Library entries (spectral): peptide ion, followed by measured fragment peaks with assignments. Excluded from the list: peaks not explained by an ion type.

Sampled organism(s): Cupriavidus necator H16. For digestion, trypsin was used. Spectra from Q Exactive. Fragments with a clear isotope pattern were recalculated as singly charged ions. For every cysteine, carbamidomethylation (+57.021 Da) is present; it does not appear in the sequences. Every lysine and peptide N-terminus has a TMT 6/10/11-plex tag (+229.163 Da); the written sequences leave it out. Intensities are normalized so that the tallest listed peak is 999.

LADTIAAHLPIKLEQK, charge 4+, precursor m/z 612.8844
110.072:677 imm(H)
181.109:29 internal AH-CO
209.104:36 internal AH
223.156:57 internal HL-CO
230.171:130 cleaved tag
251.151:44 internal HL
280.142:30 internal AAH
343.256:22 b1+
376.277:56 y1+
414.293:18 b2+
504.337:42 y2+
529.320:99 b3+
568.404:41 internal PIK
630.367:173 b4+
633.379:36 y3+
681.487:21 internal LPIK
715.456:31 a5+
725.442:31 b5-H2O+
743.452:159 b5+
746.462:42 y4+
810.530:24 internal PIKLE
814.489:253 b6+
857.530:16 a7+
885.526:340 b7+
994.591:66 a8+
1022.586:100 b8+
1103.722:73 y5+
1216.806:41 y6+
1295.843:18 y7-H2O+
1313.858:999 y7+
1426.941:169 y8+
1564.000:41 y9+
1635.037:20 y10+
1706.079:19 y11+
Confidence in the match: 99%

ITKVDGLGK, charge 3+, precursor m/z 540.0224
230.172:999 cleaved tag
315.261:163 a1+
343.256:210 b1+
376.278:218 y1+
433.299:197 y2+
444.304:63 b2+
603.405:621 y4+
718.432:176 y5+
773.569:60 a3+
801.564:168 b3+
817.500:101 y6+
872.638:114 a4+
900.632:70 b4+
1015.660:994 b5+
1072.681:88 b6+
1157.770:99 a7+
1174.761:68 y7+
1185.763:69 b7+
1275.808:308 y8+
Confidence in the match: 99%

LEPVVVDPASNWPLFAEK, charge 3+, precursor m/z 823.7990
120.082:244 imm(F)
141.103:120 internal PA-CO
159.093:549 imm(W)
169.098:198 internal PA
169.135:72 internal PV-CO
183.151:240 internal PL-CO
197.130:80 internal PV
211.146:207 internal PL
213.089:101 internal DP
230.172:481 cleaved tag
238.121:85 internal PAS-H2O
256.131:80 internal PAS
284.126:89 internal DPA
315.261:64 a1+
343.256:147 b1+
358.214:83 internal PLF
370.173:71 internal PASN
376.278:457 y1+
472.300:447 b2+
505.321:274 y2+
569.351:83 b3+
576.359:413 y3+
640.426:112 a4+
668.422:426 b4+
723.427:448 y4+
739.493:92 a5+
767.490:614 b5+
836.510:152 y5+
866.559:277 b6+
933.565:999 y6+
981.586:878 b7+
1119.640:70 y7+
1350.749:100 b11+
Confidence in the match: 99%